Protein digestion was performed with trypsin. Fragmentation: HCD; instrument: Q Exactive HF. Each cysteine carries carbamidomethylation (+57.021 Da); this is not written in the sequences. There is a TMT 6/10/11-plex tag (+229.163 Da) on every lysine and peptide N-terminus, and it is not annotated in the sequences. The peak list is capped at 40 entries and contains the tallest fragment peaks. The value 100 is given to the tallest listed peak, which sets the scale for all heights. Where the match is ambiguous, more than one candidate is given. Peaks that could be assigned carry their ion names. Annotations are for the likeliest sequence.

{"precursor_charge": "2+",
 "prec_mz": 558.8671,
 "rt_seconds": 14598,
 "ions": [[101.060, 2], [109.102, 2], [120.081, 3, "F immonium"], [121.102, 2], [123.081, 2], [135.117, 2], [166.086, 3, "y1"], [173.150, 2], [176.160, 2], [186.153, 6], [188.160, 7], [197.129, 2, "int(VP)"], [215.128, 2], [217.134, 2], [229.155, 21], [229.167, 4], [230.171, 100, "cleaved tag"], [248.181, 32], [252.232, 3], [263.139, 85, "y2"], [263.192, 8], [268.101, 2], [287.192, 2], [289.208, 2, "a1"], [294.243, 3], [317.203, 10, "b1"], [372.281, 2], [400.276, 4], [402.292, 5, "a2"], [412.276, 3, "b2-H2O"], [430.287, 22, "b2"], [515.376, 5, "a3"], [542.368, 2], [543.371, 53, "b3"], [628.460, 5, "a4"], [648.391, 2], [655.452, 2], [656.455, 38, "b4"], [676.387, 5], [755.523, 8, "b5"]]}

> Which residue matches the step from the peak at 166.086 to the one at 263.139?
The step is 97.053; proline (P) has residue mass 97.053 and matches it.

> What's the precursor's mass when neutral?
From (m/z − 1.00728) × 2 we get 1115.720 Da.

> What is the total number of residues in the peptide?
The peptide has 8 residues.

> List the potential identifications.
SLLIVVPF
Chance of being right: 99%

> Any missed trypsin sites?
No site was missed.

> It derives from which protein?
Adaptor protein ClpS core domain-containing protein (EMIHUDRAFT_103368, R1BYU2), residues 126 to 133.

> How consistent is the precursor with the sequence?
The m/z calculates to 558.8651, so the error is +3.5 ppm.